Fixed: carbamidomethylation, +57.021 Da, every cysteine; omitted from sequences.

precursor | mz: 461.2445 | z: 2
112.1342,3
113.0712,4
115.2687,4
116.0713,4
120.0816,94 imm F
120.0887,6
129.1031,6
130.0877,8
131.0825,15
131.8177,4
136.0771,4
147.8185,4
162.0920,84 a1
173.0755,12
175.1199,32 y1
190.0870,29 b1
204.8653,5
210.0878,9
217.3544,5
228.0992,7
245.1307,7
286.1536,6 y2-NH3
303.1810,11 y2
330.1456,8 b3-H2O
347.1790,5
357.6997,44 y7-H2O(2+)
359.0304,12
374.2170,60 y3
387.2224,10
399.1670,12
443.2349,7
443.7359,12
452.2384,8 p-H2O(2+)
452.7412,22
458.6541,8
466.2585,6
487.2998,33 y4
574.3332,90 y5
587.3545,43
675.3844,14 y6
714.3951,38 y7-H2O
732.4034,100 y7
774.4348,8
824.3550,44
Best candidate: (ac)-FGTSLAQR [99%]
Chemical formula: C40H64N12O13 | Measured neutral mass: 920.474 Da

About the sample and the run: Species: Homo sapiens. The sample was digested using trypsin. Spectra were acquired by HCD fragmentation.